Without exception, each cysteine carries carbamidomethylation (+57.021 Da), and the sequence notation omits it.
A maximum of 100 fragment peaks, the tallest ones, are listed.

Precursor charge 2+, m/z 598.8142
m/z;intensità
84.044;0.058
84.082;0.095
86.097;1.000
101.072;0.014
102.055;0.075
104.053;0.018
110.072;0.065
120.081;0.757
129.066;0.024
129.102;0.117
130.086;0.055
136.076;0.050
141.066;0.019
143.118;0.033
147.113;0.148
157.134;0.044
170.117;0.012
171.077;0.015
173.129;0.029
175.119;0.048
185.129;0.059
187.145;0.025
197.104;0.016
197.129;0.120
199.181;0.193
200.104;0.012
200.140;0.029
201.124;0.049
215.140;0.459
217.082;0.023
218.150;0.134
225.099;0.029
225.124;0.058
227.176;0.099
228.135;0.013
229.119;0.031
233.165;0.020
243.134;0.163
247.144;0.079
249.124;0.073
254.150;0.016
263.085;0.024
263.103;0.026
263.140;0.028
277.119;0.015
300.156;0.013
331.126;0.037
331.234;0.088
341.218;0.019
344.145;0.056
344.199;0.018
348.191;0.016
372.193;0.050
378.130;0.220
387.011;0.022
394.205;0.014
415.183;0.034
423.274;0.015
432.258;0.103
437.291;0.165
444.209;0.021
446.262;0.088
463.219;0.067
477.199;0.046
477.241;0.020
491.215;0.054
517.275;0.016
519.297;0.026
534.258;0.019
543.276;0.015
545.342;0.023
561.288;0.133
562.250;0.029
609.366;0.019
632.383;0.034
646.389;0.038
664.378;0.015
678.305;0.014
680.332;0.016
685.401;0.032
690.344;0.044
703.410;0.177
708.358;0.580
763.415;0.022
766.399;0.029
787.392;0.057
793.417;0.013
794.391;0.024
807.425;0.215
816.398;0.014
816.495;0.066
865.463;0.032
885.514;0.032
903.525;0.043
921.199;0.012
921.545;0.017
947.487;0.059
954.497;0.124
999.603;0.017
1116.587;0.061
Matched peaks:
mz,ion
147.113,y1 +K
218.150,y2 +A
331.234,y3 +L
446.262,y4 +D
561.288,y5 +D
708.358,y6 +F
807.425,y7 +V
954.497,y8 +F
243.134,b2 +EL
129.102,y1-H2O
130.086,y1-NH3
200.140,y2-H2O
201.124,y2-NH3
543.276,y5-H2O
690.344,y6-H2O
225.124,b2-H2O
372.193,b3-H2O
102.055,a1
215.140,a2
157.134,internal LA-CO
185.129,internal LA
229.119,internal DL
247.144,internal FV
263.103,internal FD
300.156,internal DLA
344.145,internal DDL
378.130,internal FDD
415.183,internal DDLA
477.199,internal VFDD
491.215,internal FDDL
84.044,Imm-E-H2O
84.082,Imm-K-NH3
86.097,Imm-L/I
120.081,Imm-F
Possible identities:
1) ELFVFDDLAK (confident)
Modifications: none
Molecular formula: C57H85N11O17
Calculated mass: 1195.6125 Da
Explained intensity: 67%
Bonds covered: 8 of 9
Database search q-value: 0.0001
Measured neutral mass: 1195.614 Da
Order not shown by the fragments: E1-L2

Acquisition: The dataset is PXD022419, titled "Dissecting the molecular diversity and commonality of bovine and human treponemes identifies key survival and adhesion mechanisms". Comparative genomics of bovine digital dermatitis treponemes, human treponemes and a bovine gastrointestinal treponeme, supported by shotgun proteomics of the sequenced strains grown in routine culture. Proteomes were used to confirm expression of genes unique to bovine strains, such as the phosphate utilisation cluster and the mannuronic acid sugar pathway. Experimental condition: organism: Treponema phagedenis; material: cell pellet. Cleavage enzyme: trypsin. Spectrometer: Q Exactive.